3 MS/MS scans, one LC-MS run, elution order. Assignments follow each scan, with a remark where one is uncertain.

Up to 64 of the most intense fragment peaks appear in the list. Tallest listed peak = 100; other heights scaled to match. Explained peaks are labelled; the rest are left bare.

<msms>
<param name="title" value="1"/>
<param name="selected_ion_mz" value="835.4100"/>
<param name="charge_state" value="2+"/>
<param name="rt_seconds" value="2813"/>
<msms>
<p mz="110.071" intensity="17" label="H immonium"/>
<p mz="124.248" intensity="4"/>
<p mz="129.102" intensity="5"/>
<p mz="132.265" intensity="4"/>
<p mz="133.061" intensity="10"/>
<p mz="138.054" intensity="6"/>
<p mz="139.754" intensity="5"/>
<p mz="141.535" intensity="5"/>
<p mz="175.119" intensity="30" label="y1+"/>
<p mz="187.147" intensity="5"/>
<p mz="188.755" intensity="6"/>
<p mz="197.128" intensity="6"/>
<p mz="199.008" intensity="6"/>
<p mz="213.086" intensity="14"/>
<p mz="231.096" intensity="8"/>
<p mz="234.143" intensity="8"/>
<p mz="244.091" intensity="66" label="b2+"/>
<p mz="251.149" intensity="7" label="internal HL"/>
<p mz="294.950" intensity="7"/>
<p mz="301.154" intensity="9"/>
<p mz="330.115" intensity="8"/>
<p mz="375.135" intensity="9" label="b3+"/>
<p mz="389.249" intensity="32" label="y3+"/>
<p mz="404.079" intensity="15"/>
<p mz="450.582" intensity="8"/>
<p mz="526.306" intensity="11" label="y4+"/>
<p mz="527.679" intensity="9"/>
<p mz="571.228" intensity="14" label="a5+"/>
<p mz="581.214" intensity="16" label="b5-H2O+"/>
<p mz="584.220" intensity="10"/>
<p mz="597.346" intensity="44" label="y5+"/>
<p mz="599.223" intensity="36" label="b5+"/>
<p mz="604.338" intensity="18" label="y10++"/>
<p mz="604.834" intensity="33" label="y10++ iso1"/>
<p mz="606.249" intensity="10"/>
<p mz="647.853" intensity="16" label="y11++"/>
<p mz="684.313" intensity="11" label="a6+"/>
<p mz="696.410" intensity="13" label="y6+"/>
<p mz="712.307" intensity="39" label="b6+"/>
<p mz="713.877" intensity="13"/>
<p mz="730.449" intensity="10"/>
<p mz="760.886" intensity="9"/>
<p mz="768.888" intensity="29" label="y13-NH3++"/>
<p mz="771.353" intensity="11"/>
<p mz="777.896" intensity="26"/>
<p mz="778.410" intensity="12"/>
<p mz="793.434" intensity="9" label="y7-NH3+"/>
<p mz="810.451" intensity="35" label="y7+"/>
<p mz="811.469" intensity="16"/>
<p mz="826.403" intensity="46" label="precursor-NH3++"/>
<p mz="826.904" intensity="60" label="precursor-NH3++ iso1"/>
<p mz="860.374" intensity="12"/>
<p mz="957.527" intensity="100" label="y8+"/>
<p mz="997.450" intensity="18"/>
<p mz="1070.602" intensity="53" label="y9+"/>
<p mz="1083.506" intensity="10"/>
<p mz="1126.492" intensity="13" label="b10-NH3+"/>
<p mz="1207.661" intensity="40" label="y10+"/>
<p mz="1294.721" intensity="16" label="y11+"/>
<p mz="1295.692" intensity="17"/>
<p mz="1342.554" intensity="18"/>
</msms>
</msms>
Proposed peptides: {"DQMSHLFNVAHTLR with an M+1 precursor": "90%"}
Mods: none; Molecular formula: C72H113N23O21S; Calculated monoisotopic mass: 1667.8202 Da; Cleavages seen: 11 of 13

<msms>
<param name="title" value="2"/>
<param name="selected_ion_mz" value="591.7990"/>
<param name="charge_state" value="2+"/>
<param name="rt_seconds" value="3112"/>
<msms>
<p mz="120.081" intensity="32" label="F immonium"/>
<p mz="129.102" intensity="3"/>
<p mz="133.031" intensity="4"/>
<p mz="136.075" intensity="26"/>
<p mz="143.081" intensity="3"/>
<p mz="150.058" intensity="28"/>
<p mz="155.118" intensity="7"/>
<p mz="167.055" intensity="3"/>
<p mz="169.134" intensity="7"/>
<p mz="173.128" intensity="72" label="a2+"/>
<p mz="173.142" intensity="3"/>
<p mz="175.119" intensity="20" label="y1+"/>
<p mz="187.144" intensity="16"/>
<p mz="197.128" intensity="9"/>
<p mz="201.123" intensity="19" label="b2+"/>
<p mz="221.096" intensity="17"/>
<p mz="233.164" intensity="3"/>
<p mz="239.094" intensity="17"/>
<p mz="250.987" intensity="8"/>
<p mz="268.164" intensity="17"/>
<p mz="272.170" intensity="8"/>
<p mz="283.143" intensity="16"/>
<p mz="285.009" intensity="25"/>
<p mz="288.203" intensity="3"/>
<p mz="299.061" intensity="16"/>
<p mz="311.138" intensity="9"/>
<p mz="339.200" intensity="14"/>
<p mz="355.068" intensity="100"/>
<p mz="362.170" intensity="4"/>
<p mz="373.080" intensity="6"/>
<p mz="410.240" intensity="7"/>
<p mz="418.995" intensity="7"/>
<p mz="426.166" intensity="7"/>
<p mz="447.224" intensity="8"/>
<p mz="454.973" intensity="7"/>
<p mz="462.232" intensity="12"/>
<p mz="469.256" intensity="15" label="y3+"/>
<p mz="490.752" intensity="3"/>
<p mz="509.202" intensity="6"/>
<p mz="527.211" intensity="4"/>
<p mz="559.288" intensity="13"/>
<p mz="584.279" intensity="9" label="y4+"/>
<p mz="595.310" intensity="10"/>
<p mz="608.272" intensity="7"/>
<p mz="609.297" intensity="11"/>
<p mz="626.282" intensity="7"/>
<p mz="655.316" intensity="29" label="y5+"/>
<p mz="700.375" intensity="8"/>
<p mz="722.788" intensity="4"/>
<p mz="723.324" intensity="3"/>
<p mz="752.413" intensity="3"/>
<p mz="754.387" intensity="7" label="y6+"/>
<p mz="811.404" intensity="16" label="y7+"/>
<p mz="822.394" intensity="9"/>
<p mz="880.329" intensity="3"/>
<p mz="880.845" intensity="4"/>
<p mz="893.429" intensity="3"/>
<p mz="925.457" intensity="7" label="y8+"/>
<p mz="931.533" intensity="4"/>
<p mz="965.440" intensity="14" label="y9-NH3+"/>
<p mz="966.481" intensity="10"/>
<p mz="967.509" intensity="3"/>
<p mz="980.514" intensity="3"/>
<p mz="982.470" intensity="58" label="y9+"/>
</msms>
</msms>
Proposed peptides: {"SIGNGVADFFR": "99%"}
Mods: none; Molecular formula: C53H79N15O16; Calculated monoisotopic mass: 1181.5829 Da; Cleavages seen: 8 of 10

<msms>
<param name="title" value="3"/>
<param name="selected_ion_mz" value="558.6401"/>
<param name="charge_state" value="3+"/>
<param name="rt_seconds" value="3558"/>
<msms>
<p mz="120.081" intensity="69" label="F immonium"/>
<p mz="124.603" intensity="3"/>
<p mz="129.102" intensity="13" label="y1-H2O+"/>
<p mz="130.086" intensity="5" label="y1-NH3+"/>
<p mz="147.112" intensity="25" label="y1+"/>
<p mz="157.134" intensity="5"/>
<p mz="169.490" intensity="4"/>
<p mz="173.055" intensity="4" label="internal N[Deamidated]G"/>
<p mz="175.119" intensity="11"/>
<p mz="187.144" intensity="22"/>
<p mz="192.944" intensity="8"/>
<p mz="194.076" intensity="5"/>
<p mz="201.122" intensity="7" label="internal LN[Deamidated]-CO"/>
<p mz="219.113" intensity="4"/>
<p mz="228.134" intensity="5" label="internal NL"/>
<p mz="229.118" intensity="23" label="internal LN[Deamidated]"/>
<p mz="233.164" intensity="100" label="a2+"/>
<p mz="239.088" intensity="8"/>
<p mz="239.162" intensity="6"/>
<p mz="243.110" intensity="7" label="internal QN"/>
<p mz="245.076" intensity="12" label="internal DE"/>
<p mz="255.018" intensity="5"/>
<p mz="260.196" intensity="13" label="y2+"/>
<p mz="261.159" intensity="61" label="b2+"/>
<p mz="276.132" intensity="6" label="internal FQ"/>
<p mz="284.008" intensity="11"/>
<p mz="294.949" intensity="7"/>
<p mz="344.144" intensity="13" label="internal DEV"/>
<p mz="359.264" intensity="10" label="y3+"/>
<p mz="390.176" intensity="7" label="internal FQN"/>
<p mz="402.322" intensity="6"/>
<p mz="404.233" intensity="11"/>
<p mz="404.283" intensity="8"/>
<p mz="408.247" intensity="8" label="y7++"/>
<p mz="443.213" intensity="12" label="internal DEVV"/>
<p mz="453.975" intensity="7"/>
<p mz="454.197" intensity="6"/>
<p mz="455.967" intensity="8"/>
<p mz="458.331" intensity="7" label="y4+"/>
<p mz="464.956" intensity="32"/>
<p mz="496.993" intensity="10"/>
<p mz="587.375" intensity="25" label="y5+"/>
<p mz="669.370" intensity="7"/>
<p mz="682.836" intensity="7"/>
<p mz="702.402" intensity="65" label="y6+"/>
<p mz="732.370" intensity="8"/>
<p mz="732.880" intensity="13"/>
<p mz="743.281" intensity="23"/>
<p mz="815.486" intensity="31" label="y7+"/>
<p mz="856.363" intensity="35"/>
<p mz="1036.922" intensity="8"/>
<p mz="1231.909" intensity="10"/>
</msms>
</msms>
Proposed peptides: {"IFQNLN[Deamidated]GALDEVVLK": "50%", "IFQNLDGALDEVVLK": "25%", "IFQN[Deamidated]LNGALDEVVLK": "10%", "IFQ[Deamidated]NLNGALDEVVLK": "10%"}

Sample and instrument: Sampled organism(s): Homo sapiens. Digestion protease: trypsin. The peptide ions were fragmented by HCD.